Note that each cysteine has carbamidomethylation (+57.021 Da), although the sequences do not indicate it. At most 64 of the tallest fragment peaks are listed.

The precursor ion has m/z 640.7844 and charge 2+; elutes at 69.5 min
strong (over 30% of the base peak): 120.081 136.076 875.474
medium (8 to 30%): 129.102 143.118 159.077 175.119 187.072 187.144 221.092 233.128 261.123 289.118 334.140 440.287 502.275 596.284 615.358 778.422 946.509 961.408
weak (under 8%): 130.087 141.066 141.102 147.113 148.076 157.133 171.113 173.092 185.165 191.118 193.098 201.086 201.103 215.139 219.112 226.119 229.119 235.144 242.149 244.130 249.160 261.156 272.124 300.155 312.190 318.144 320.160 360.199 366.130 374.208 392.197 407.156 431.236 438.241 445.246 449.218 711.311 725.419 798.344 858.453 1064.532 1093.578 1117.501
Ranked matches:
1) YGVYSDFGMNK	confident
Modifications: none | Calculated mass: 1279.5543 Da | Matched intensity: 41% | Bonds covered: 10 of 10 | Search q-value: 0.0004 | Observed mass: 1279.554 Da | Residues the ladder does not order: none
Interpreted peaks:
120.081	immonium F
129.102	y1-H2O
130.087	y1-NH3
136.076	immonium Y
147.113	y1
193.098	a2
221.092	b2
244.130	y2-NH3
261.156	y2
320.160	b3
366.130	internal YSD
392.197	y3
407.156	internal SDFG
449.218	y4
596.284	y5
711.311	y6
798.344	y7
961.408	y8
1117.501	y10

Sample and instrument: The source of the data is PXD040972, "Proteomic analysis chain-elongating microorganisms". Sample conditions: organism: Clostridium kluyveri-dominated enrichment culture; material: cell pellet; medium: mineral medium. Digestion: trypsin. The peptide ions were fragmented by HCD; the mass spectrometer was Q Exactive.